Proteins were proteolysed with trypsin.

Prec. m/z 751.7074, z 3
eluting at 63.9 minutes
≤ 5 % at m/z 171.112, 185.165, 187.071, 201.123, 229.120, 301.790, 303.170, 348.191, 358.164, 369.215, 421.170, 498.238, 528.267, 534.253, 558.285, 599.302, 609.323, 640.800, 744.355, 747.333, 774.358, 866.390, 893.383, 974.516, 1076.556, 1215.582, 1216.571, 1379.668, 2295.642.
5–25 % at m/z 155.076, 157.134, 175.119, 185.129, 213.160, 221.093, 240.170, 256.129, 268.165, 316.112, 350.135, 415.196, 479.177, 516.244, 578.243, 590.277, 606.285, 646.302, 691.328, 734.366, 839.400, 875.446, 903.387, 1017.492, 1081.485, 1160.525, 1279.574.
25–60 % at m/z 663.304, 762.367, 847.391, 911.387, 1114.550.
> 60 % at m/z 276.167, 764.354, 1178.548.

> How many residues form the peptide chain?
Length: 21 residues.

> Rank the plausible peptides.
ALYGEEVIVTPGIM[+15.9949]TGNTDTR, 0.99

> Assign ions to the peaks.
175.119 y(1); 276.167 y(2); 606.285 y(5); 764.354 y(7); 911.387 y(8); 1081.485 y(10); 1178.548 y(11); 185.129 b(2); 348.191 b(3); 534.253 b(5); 663.304 b(6); 762.367 b(7); 875.446 b(8); 974.516 b(9); 747.333 y(7)-NH3; 847.391 y(8)-CH4SO; 893.383 y(8)-H2O; 1017.492 y(10)-CH4SO; 1114.550 y(11)-CH4SO; 1160.525 y(11)-H2O; 516.244 b(5)-H2O; 744.355 b(7)-H2O; 157.134 a(2); 171.112 internal-GI; 185.165 internal-VI-CO; 187.071 internal-GE; 201.123 internal-VT; 213.160 internal-VI; 221.093 internal-YG; 229.120 internal-EV; 256.129 internal-TPG; 268.165 internal-PGI; 316.112 internal-GEE; 350.135 internal-YGE; 369.215 internal-TPGI; 479.177 internal-YGEE

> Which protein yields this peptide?
Peptidase M20 dimerisation domain-containing protein (SMACR_08404, A0A8S8ZI54), residues 516 to 536.

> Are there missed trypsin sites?
No, none.